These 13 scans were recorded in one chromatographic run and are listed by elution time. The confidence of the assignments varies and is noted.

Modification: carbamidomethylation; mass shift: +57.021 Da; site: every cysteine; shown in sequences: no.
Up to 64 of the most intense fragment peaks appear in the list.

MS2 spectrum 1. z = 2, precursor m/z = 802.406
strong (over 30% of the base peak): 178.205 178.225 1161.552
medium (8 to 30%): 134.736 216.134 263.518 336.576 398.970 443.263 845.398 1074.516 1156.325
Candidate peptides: {"SLK(gg)STQDEINQAR": 0.90}
Mods: a diglycine remnant of ubiquitin on K3 | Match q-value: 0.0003 | Protein match: Epidermal growth factor receptor substrate 15-like 1 (EPS15L1, Q9UBC2)
Marked peaks:
- y10, 1161.55
- b3, 443.26
- y9, 1074.52
- y7, 845.40

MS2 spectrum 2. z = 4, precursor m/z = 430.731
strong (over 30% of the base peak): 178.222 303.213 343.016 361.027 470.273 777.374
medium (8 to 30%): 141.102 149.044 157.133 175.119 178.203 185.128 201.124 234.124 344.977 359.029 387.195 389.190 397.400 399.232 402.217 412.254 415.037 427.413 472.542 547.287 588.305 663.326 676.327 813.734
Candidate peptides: {"K(gg)GVAINFVTEEDKR": 0.99}
Mods: a diglycine remnant of ubiquitin on K1 | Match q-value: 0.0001 | Protein match: Eukaryotic initiation factor 4A-II (EIF4A2, Q14240)
Marked peaks:
- y6, 777.37
- b4, 470.27
- y2, 303.21
- y6(2+), 389.19
- b3, 399.23
- y5, 676.33
- y4, 547.29
- y1, 175.12

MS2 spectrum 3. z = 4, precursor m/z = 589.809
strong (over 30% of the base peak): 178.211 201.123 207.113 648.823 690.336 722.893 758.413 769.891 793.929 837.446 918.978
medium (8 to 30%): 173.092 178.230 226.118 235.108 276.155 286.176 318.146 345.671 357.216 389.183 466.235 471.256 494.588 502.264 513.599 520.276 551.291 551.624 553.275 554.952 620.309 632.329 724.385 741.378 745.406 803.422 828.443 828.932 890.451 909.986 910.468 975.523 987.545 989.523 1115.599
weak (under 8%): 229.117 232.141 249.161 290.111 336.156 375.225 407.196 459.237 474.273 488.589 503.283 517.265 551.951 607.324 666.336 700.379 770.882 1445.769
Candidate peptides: {"YATALYSAASK(gg)QNKLEQVEK": 0.75, "YATALYSAASKQNK(gg)LEQVEK": 0.20}
The site of the modification is ambiguous.
Protein match: ATP synthase peripheral stalk subunit OSCP, mitochondrial (ATP5PO, P48047)
Marked peaks (best match):
- y14(2+), 837.45
- y15(2+), 918.98
- y12(2+), 758.41
- y11(2+), 722.89
- VE-CO internal, 201.12
- a2, 207.11
- y13(2+), 793.93
- AT internal, 173.09
- b2, 235.11
- y16(2+), 975.52
- y14-H2O(2+), 828.44
- y6, 745.41
- TAL internal, 286.18
- b5, 520.28
- b5-H2O, 502.26
- y14-NH3(2+), 828.93
- y15-NH3(2+), 910.47
- b4-H2O, 389.18
- y8, 987.55
- y5, 632.33
- y3-H2O, 357.22
- y2, 276.16
- y9, 1115.60
- y15-H2O(2+), 909.99
- b3-H2O, 318.15
- y4, 503.28
- y3, 375.23
- VE internal, 229.12
- b4, 407.20
- b3, 336.16

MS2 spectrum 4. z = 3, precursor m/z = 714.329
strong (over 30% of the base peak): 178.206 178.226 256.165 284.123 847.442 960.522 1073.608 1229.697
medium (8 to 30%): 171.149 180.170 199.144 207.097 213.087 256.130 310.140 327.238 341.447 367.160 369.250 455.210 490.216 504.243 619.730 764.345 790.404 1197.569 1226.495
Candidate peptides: {"LSK(gg)ECVGPPDPDLEPGETS": 0.60}
Marked peaks:
- y5, 490.22
- y2, 207.10
- b10, 1197.57

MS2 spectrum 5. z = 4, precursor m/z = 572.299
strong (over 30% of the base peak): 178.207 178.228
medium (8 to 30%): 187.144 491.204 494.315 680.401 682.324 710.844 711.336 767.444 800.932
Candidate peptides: {"TK(gg)DGKLPFCAMGVSSVIHPK": 0.55, "TKDGK(gg)LPFCAMGVSSVIHPK": 0.35}
The site of the modification is ambiguous.
Protein match: Oxygen-dependent coproporphyrinogen-III oxidase, mitochondrial (CPOX, P36551)
Marked peaks (best match):
- y6, 680.40
- b12(2+), 710.84
- y7, 767.44
- y4, 494.32
- b11(2+), 682.32

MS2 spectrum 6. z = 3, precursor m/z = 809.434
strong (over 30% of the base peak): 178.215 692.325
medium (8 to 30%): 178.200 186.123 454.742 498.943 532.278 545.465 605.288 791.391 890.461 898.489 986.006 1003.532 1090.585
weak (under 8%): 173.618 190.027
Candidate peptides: {"NVK(gg)SLIEPVNQSIVVSGESGAGK": 0.90}
Mods: a diglycine remnant of ubiquitin on K3 | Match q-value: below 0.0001 | Protein match: Unconventional myosin-XIX (MYO19, Q96H55)
Marked peaks:
- y8, 692.33
- y9, 791.39
- y10, 890.46
- y11, 1003.53
- y12, 1090.59
- y7, 605.29
- b7, 898.49
- y20(2+), 986.01
- a2, 186.12

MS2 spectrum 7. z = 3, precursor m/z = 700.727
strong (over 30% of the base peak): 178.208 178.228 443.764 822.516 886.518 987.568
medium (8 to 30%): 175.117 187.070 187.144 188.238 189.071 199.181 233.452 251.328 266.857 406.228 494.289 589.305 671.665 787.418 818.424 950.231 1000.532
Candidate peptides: {"K(gg)LGMIAGGTGITPM(ox)LQLIR": 0.60}
Marked peaks:
- y7, 886.52
- y7(2+), 443.76
- y8, 987.57
- y7-CH4SO, 822.52
- b10, 1000.53
- y8(2+), 494.29
- y1, 175.12

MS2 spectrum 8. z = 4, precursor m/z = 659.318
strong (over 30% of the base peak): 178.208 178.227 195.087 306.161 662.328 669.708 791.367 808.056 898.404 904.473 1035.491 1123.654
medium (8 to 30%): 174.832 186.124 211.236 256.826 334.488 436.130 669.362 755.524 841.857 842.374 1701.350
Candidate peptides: {"NVK(gg)HFVLDECDKMLEQLDMR": 0.90}
Mods: a diglycine remnant of ubiquitin on K3 | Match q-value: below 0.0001 | Protein match: ATP-dependent RNA helicase DDX39A (DDX39A, O00148)
Marked peaks:
- y2, 306.16
- y14(2+), 898.40
- y7, 904.47
- y8, 1035.49
- y5, 662.33
- y6, 791.37
- y13(2+), 841.86
- a2, 186.12

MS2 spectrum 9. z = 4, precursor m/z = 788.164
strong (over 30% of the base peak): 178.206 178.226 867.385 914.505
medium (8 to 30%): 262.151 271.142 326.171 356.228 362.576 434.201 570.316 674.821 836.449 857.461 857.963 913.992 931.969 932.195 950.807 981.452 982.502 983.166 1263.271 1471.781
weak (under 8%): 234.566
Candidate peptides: {"LK(gg)PGDLVGVNKDSYLILETLPTEYDSR": 0.55}
Marked peaks:
- y7, 867.39
- b16(2+), 913.99
- b2, 356.23
- b15(2+), 857.46
- y2, 262.15
- GVN internal, 271.14
- y7(2+), 434.20

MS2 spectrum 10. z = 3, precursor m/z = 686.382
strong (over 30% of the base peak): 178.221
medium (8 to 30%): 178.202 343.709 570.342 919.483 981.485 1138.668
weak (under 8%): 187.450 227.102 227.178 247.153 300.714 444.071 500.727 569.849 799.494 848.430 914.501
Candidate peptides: {"MFDK(gg)VLAPELIPSILEK": 0.90}
Mods: a diglycine remnant of ubiquitin on K4 | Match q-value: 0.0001 | Protein match: Kinetochore-associated protein 1 (KNTC1, P50748)
Marked peaks:
- b7, 919.48
- y6(2+), 343.71
- y10, 1138.67
- y10(2+), 569.85
- y7, 799.49
- b6, 848.43

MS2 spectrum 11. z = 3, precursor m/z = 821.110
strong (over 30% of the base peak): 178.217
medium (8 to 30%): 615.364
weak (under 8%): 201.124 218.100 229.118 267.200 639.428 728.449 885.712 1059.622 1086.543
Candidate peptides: {"DILASADTGSGK(gg)TAAFLLPVIMR": 0.60}
Marked peaks:
- y5, 615.36
- y9, 1059.62
- y6, 728.45
- a2, 201.12
- b2, 229.12

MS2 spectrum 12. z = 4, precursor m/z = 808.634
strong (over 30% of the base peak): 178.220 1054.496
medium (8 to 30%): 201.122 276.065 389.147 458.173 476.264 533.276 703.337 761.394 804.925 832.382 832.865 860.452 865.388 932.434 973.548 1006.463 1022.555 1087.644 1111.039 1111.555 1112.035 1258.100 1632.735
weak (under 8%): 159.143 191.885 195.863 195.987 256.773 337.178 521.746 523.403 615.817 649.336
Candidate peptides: {"CDISLQFFLPFSLGK(gg)EDGSGDRGDGPFR": 0.90}
Mods: a diglycine remnant of ubiquitin on K15 | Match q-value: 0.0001 | Protein match: X-ray repair cross-complementing protein 5 (XRCC5, P13010)
Marked peaks:
- y19(2+), 1054.50
- y19(3+), 703.34
- b2, 276.07
- y4, 476.26
- y17(2+), 932.43
- y15(2+), 832.38
- b3, 389.15
- y22(2+), 1258.10
- IS internal, 201.12
- b4-H2O, 458.17
- y20(2+), 1111.04

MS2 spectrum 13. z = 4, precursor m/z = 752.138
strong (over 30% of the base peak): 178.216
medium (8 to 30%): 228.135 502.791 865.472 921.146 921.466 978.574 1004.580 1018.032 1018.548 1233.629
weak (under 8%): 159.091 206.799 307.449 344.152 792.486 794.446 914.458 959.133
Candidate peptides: {"VQQWDSQVTMGHLFQK(gg)LASQLGVYK": 0.60}
Marked peaks:
- y17(2+), 1018.03
- y9, 978.57
- y8, 865.47
- b2, 228.14
- y7, 794.45
- W immonium, 159.09

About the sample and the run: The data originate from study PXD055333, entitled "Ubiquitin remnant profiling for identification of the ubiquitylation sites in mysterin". The sample analysed here came from Homo sapiens. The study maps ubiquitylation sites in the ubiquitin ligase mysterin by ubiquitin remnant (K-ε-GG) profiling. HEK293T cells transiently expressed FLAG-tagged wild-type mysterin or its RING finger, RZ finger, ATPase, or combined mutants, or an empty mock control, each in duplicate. Sample conditions: strain: HEK293T; material: cells; genotype: mysterin RING finger mutant (H4014N) overexpression; extract: K-ε-GG ubiquitin remnant peptide enrichment. Cleavage enzyme: trypsin. The instrument in this experiment was Orbitrap Fusion Lumos; ions were fragmented by HCD.